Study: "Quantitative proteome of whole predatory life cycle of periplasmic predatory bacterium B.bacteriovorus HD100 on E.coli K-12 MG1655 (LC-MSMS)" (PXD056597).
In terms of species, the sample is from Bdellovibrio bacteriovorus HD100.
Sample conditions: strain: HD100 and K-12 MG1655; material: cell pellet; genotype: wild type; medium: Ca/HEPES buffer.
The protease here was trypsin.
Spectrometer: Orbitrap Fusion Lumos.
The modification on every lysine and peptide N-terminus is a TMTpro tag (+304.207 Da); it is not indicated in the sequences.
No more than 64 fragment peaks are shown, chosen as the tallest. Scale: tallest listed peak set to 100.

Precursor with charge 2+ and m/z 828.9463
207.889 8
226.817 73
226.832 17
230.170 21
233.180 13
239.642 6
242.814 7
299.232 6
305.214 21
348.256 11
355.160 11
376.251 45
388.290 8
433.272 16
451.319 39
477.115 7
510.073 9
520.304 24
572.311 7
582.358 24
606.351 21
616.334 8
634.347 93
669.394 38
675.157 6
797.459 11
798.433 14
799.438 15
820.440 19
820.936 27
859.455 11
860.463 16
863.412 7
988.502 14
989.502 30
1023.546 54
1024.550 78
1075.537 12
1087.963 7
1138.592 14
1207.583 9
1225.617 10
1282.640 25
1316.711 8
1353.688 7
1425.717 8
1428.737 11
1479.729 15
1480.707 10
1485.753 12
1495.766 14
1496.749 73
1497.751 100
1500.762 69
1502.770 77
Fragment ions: 305.21 is intact tag; 348.26 is a1; 355.16 is int. PQE; 376.25 is b1; 433.27 is b2; 451.32 is y1; 520.30 is b3; 582.36 is y2; 606.35 is a4; 616.33 is b4-H2O; 634.35 is b4; 669.39 is y3; 798.43 is y4; 799.44 is y4 M+1; 820.44 is parent-NH3^2; 820.94 is parent-NH3^2 M+1; 859.46 is b6; 988.50 is b7; 1023.55 is y6; 1075.54 is b8; 1207.58 is y8-NH3
Candidate sequences: {"AGSNPQESMK": 0.99}
Elemental formula: C57[13C]14H119N15[15N]4O23S
Monoisotopic mass: 1655.8798 Da
Matched intensity: 40%
Cleavages seen: 8 of 9
Protein's organism: Bdellovibrio bacteriovorus
Residues whose order the peaks leave open: P5-Q6